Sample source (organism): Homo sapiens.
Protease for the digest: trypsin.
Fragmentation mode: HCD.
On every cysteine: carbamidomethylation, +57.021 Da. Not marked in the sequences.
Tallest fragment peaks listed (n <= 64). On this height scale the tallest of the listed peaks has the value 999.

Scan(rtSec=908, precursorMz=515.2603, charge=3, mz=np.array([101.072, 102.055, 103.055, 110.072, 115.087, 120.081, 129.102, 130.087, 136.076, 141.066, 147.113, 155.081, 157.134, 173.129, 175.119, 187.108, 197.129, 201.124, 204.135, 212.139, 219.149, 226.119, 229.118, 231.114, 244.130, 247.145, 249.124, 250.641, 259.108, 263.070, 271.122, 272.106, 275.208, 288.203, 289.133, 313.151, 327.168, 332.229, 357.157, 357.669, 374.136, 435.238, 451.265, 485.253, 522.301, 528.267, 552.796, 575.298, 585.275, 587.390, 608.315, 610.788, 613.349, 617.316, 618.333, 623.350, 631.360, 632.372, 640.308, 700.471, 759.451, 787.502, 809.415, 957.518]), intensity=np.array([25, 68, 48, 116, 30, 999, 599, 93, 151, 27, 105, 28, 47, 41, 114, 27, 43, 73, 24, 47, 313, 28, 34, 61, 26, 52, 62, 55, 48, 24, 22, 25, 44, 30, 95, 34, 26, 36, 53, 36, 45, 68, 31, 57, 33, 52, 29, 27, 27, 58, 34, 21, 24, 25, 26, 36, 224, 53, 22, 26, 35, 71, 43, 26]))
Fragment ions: y1 +K at 147.113; y2 +K at 275.208; y3 +C at 435.238; y5 +PV at 631.360; y6 +K at 759.451; b2 +FV at 247.145; y1-H2O at 129.102; y1-NH3 at 130.087; y8-CH4SO at 957.518; y10-H2O²⁺ at 640.308; a2 at 219.149; int. PVC at 357.157; int. KPVC at 485.253; imm(E) at 102.055; imm(F) at 120.081
Likeliest peptide: FVEFDM(ox)KPVCKK - 0.99
Modified residues: oxidation on M6
Elemental formula: C70H110N16O19S2
Calculated mass: 1542.7575 Da
Precursor error: +1.0 ppm
Explained intensity: 56%
Backbone bonds with an ion: 6 of 11
Protein: LIM and senescent cell antigen-like-containing domain protein 1 (LIMS1, P48059)
Protein positions: 291-302
Taxon: Homo sapiens
Precursor neutral mass: 1542.759 Da